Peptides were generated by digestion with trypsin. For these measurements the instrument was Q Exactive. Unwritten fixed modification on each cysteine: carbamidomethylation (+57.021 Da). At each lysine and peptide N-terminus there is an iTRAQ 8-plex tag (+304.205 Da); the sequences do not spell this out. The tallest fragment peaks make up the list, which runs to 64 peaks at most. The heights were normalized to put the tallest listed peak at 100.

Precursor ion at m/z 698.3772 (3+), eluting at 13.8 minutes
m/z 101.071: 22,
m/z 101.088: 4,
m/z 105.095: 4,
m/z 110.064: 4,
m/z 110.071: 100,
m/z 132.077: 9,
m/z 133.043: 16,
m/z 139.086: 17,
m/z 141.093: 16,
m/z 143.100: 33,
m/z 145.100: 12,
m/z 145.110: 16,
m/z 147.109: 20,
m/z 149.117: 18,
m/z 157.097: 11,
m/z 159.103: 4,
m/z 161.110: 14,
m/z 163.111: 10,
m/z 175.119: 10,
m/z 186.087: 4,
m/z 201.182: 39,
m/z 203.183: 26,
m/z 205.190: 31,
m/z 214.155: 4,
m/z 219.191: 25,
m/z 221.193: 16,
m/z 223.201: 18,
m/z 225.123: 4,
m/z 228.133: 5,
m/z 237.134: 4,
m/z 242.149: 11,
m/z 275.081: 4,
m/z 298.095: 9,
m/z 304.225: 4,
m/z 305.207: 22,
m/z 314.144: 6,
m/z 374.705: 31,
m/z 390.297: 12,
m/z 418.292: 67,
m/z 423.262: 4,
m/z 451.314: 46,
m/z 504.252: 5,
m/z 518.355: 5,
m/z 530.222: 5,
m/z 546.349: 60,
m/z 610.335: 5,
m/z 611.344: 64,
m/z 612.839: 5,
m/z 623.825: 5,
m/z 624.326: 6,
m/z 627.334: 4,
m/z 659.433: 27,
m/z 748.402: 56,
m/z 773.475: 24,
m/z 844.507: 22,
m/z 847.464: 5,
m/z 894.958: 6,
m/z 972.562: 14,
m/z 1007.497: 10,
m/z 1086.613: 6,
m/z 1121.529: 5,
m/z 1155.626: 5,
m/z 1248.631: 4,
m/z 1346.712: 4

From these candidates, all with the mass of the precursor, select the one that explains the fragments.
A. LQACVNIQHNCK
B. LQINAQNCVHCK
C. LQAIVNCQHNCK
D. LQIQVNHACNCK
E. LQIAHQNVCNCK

Best fit: B
In terms of matched b and y ions, the counts are 4 for A, 15 for B, 4 for C, 5 for D and 5 for E.

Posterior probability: 99%
Peak labels: 451.314: y1+, 611.344: y2+, 748.402: y3+, 374.705: y3++, 847.464: y4+, 1007.497: y5+, 504.252: y5++, 1121.529: y6+, 418.292: b1+, 546.349: b2+, 659.433: b3+, 773.475: b4+, 844.507: b5+, 972.562: b6+, 1086.613: b7+, 390.297: a1+, 518.355: a2+, 186.087: NA internal, 214.155: QI-CO internal, 228.133: IN internal, 237.134: VH internal, 242.149: QI internal, 298.095: HC internal, 314.144: NAQ internal, 101.071: immonium Q, 110.071: immonium H, 133.043: immonium C(cam), 305.207: cleaved tag